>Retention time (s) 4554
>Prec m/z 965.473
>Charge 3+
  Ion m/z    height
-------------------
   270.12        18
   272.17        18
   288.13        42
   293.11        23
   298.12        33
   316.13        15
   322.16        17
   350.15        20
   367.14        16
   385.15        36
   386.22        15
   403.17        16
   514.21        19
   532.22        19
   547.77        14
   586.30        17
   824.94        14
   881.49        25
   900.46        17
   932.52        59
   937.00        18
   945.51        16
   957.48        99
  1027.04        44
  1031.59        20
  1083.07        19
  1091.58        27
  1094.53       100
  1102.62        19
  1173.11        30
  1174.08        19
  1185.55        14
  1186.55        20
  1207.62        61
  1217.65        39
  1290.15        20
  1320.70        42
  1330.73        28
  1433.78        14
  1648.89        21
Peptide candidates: {"EWSFYEYQLNTLLLHGTNVAENPR": 0.99}
Chemical formula: C132H192N34O40 | Share of listed intensity explained: 73% | Backbone bonds with an ion: 17 of 23 | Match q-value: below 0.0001 | Protein: GH05406p (mRpS30, Q9VXP3) | Location: 381-404 | Protein's organism: Drosophila melanogaster | Observed mass: 2893.397 Da | Stretches of unproven order: E1-W2, N10-T11, T17-V19, A20-E21, P23-R24
Fragment annotation: 272.17 y2; 288.13 a2; 293.11 internal YE; 298.12 b2-H2O; 316.13 b2; 385.15 b3-H2O; 386.22 y3; 403.17 b3; 532.22 b4-H2O; 547.77 y10²⁺; 586.30 y5; 824.94 y15²⁺; 881.49 y16²⁺; 900.46 y8; 937.00 y17-NH3²⁺; 945.51 y17²⁺; 957.48 y9; 1027.04 y18²⁺; 1083.07 y19-NH3²⁺; 1091.58 y19²⁺; 1094.53 y10; 1173.11 y20²⁺; 1207.62 y11; 1290.15 y22²⁺; 1320.70 y12; 1433.78 y13; 1648.89 y15
Probably co-isolated: VSSIDVLDAVGSNIVVSTR (2+), giving 932.52 y9; 1031.59 y10; 1102.62 y11; 1217.65 y12; 1330.73 y13

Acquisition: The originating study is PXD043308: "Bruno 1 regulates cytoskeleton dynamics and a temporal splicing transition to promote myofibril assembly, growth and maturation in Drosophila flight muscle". The sample analysed here came from Drosophila melanogaster. Sample conditions: material: flight muscle. Peptides were generated by digestion with trypsin. The spectra come from Q Exactive HF, and fragmentation was by HCD.